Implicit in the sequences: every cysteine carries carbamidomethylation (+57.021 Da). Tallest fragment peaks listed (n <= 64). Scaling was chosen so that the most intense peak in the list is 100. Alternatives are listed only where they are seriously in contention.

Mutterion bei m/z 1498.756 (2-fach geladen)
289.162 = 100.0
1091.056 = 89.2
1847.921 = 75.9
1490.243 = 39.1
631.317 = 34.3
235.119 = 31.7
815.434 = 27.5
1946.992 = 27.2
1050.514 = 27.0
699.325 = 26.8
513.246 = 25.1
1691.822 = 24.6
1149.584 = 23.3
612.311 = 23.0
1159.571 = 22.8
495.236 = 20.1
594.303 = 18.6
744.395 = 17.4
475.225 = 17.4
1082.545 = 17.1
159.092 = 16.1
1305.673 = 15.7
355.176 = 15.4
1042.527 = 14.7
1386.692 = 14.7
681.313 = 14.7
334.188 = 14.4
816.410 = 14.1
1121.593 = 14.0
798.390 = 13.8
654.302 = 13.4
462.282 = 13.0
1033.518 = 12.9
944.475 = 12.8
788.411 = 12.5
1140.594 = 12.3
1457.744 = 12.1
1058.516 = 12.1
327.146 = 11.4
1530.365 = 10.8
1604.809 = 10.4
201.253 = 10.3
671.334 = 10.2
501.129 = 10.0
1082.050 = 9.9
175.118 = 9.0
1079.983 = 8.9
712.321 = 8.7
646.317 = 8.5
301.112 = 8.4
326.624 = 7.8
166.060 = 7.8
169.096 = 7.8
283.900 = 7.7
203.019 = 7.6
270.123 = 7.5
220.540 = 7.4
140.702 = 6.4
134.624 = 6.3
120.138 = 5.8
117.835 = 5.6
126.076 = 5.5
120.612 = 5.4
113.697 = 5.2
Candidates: {"WGTWSVVPHVGVSFANLTNEAIGVADNR": "99%"}
Modified residues: none; Formula: C135H202N38O40; Bond coverage: 18 of 27; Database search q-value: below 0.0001; Neutral mass: 2995.497 Da; Order not fixed by the main ion series: W1-V6, G11-V12, N16-L17, G23-V24, A25-D26
Ion assignments:
289.162  y2
1091.056  y21++
1847.921  y18
1490.243  p-NH3++
631.317  y6
235.119  int PH
815.434  y8
1946.992  y19
1050.514  b9
699.325  b6-H2O
1691.822  y16
1149.584  b10
1159.571  y11
744.395  y7
475.225  y4
1082.545  b20-H2O++
159.092  imm(W)
1305.673  b12
1042.527  y20++
1386.692  y13
334.188  int VPH
816.410  b7
1121.593  a10
798.390  b7-H2O
1033.518  y20-H2O++
944.475  y9
788.411  a7
1140.594  y22++
1457.744  y14
1058.516  y10
327.146  b3-H2O
1604.809  y15
1082.050  y21-H2O++
175.118  y1
301.112  int ADN

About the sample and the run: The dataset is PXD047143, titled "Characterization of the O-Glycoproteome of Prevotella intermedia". The sample was obtained from Prevotella intermedia ATCC 25611 = DSM 20706. The protein sample was treated with trypsin for digestion. Acquisition instrument: Orbitrap Fusion Lumos.